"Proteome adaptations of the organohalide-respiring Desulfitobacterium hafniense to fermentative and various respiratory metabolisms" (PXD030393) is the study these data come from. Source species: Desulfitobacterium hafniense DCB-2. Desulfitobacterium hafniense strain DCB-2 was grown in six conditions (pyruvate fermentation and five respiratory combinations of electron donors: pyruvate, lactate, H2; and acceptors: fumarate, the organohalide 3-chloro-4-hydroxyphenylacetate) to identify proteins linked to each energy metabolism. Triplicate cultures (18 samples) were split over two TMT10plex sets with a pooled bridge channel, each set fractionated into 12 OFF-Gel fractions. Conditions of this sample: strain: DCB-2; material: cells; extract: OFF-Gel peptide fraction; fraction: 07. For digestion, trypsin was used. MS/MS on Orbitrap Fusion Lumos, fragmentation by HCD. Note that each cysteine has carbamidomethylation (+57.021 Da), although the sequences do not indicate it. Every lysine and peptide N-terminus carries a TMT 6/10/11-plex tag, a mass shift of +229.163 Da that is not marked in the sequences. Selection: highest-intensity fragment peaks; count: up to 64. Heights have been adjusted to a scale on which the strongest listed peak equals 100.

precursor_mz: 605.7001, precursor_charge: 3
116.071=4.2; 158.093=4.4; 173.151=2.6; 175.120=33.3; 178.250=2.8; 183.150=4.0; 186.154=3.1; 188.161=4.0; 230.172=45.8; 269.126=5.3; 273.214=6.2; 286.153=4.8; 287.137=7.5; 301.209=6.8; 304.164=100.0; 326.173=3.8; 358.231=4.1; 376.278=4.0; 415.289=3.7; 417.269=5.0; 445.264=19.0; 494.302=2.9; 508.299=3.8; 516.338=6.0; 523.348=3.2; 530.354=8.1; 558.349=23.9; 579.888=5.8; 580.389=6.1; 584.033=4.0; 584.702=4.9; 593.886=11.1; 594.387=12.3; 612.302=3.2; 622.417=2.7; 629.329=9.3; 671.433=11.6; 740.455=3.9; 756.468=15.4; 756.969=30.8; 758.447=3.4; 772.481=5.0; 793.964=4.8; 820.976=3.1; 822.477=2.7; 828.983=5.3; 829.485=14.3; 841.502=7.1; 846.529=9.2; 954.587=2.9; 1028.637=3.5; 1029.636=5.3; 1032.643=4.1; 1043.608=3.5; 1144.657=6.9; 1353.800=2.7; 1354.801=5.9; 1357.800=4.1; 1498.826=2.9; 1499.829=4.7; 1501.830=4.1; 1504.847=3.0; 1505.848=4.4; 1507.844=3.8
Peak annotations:
- y1 +R, 175.120
- y2 +E, 304.164
- y5 +PID, 629.329
- y7 +GK, 1043.608
- y8 +T, 1144.657
- b1 +A, 301.209
- b2 +G, 358.231
- b3 +S, 445.264
- b4 +L, 558.349
- b5 +I, 671.433
- b6 +T, 772.481
- b8 2+ +GK, 593.886
- b11 2+ +PID, 756.468
- y1-NH3, 158.093
- y2-H2O, 286.153
- y2-NH3, 287.137
- y5-NH3, 612.302
- y10-NH3, 1353.800
- a1, 273.214
- a3, 417.269
- a4, 530.354
- PID internal, 326.173
- GK internal, 415.289
- TGK internal, 516.338
- tag ion, 230.172
- b8 2+ isotope, 594.387
Rank 1: AGSLITGKPIDER
Probability correct: 0.99
Elemental formula: C74[13C]8H141N19[15N]2O24
Precursor mass error: +6.5 ppm
Cleavages seen: 9 of 12
Taxon: Desulfitobacterium hafniense
Neutral mass: 1814.078 Da